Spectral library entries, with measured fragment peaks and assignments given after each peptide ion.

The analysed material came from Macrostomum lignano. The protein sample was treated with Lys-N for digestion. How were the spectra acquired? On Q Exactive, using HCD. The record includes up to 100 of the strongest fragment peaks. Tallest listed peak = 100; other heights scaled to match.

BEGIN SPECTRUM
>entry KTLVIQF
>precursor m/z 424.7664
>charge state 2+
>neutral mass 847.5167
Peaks
101.07 (int. 35.1) <imm Q>
101.11 (int. 1.7) <a1>
102.06 (int. 1.8)
103.05 (int. 3.0)
104.05 (int. 1.3)
104.11 (int. 7.7)
105.03 (int. 2.2)
110.07 (int. 2.3)
116.07 (int. 1.5)
120.08 (int. 100.0) <imm F>
129.07 (int. 3.8)
129.10 (int. 14.4)
130.05 (int. 1.3)
130.07 (int. 1.9)
131.05 (int. 2.1)
131.12 (int. 3.9)
132.10 (int. 2.4)
133.06 (int. 3.1)
136.08 (int. 5.2)
149.06 (int. 2.2)
159.09 (int. 2.3)
166.09 (int. 75.9) <y1>
173.13 (int. 2.7)
175.12 (int. 1.3)
178.05 (int. 1.3)
183.15 (int. 8.0)
184.07 (int. 20.0)
185.13 (int. 1.7)
185.17 (int. 7.6) <internal LV-CO>
187.14 (int. 2.3) <internal TL-CO>
194.13 (int. 1.4)
195.11 (int. 3.6)
197.13 (int. 1.4) <internal TL-H2O>
197.17 (int. 15.3)
201.12 (int. 1.3)
202.16 (int. 2.0) <a2>
212.14 (int. 7.3) <b2-H2O>
213.12 (int. 1.5) <b2-NH3>
213.16 (int. 11.0) <internal LV>
214.00 (int. 1.1)
215.14 (int. 8.7) <internal TL>
225.12 (int. 2.3)
230.15 (int. 7.5) <b2>
231.03 (int. 1.2)
231.11 (int. 20.8)
240.13 (int. 1.2)
242.15 (int. 12.5) <internal IQ>
242.19 (int. 1.2)
251.21 (int. 2.1)
259.11 (int. 2.3)
276.13 (int. 27.9) <y2-H2O>
277.12 (int. 31.6) <y2-NH3>
281.20 (int. 4.1)
290.19 (int. 1.1)
294.14 (int. 5.5) <y2>
296.20 (int. 1.9) <internal TLV-H2O>
299.21 (int. 6.1)
307.21 (int. 4.2)
308.20 (int. 1.4)
311.21 (int. 1.2)
314.21 (int. 11.3) <internal TLV>
315.24 (int. 2.3) <a3>
323.17 (int. 1.5)
325.22 (int. 4.6) <b3-H2O>
326.21 (int. 1.3) <b3-NH3>
326.24 (int. 2.7) <internal LVI>
329.22 (int. 2.1)
341.18 (int. 2.3)
341.22 (int. 2.0) <internal VIQ>
343.23 (int. 8.5) <b3>
353.22 (int. 1.3)
380.27 (int. 1.9)
390.20 (int. 2.0) <y3-NH3>
396.30 (int. 1.3)
397.28 (int. 2.0)
398.28 (int. 7.9)
406.28 (int. 1.2)
412.29 (int. 2.6)
414.31 (int. 10.2) <a4>
427.29 (int. 2.8) <internal TLVI>
436.26 (int. 4.0)
438.31 (int. 2.1)
442.30 (int. 50.8) <b4>
452.29 (int. 1.2)
454.27 (int. 5.0)
456.32 (int. 3.7)
509.38 (int. 1.4)
510.37 (int. 2.0)
511.36 (int. 4.5)
525.34 (int. 1.1)
527.39 (int. 14.3) <a5>
537.38 (int. 7.4) <b5-H2O>
552.35 (int. 2.1)
553.33 (int. 2.1)
555.39 (int. 24.7) <b5>
570.36 (int. 1.5)
572.41 (int. 7.6)
665.44 (int. 2.8) <b6-H2O>
666.42 (int. 1.6) <b6-NH3>
683.45 (int. 2.8) <b6>
END SPECTRUM
Estimated confidence: 0.99

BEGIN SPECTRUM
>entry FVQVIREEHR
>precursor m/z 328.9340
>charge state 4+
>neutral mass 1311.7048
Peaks
101.07 (int. 3.2) <imm Q>
102.06 (int. 2.6) <imm E>
103.05 (int. 8.6)
105.03 (int. 1.1)
110.07 (int. 11.1) <imm H>
112.09 (int. 3.8) <imm R-NH3>
113.07 (int. 1.8)
115.09 (int. 3.8)
116.07 (int. 7.3)
117.10 (int. 4.8)
118.09 (int. 1.1)
120.08 (int. 100.0) <imm F>
129.10 (int. 8.9)
133.06 (int. 4.9)
136.08 (int. 2.7)
138.09 (int. 1.0)
155.12 (int. 1.4)
156.08 (int. 1.7)
156.59 (int. 1.4) <y2(2+)>
157.11 (int. 1.9) <y1-H2O>
158.09 (int. 2.4) <y1-NH3>
175.12 (int. 22.0) <y1>
182.13 (int. 3.3)
183.11 (int. 8.6)
185.10 (int. 1.1)
185.17 (int. 2.5)
194.08 (int. 1.3)
197.13 (int. 1.1)
200.14 (int. 2.9) <internal VQ-CO>
210.12 (int. 1.4)
211.11 (int. 2.3)
215.14 (int. 1.1)
219.15 (int. 8.9) <a2>
228.13 (int. 3.1) <internal VQ>
239.15 (int. 1.5)
253.17 (int. 2.2)
312.18 (int. 13.8) <y2>
345.23 (int. 1.0)
350.19 (int. 6.8)
354.68 (int. 1.5) <y5-H2O(2+)>
355.17 (int. 1.5) <y5-NH3(2+)>
363.69 (int. 6.0) <y5(2+)>
411.22 (int. 1.1) <y6-H2O(2+)>
411.72 (int. 1.6) <y6-NH3(2+)>
420.23 (int. 11.5) <y6(2+)>
426.28 (int. 2.3)
439.75 (int. 1.1)
441.22 (int. 1.7) <y3>
458.31 (int. 1.8)
461.25 (int. 1.2) <y7-NH3(2+)>
469.76 (int. 15.6) <y7(2+)>
480.29 (int. 1.3)
497.36 (int. 4.0)
516.27 (int. 1.3)
516.77 (int. 1.7)
524.79 (int. 1.8) <y8-H2O(2+)>
525.28 (int. 9.3) <y8-NH3(2+)>
525.35 (int. 2.8)
528.28 (int. 1.7) <internal IREE>
533.79 (int. 12.7) <y8(2+)>
552.25 (int. 1.4) <y4-H2O>
570.26 (int. 2.6) <y4>
609.34 (int. 1.2)
627.35 (int. 2.1)
709.34 (int. 2.0) <y5-NH3>
738.38 (int. 1.8)
755.41 (int. 2.0)
764.41 (int. 1.4)
822.42 (int. 1.1) <y6-NH3>
892.47 (int. 1.3)
END SPECTRUM
Estimated confidence: 0.99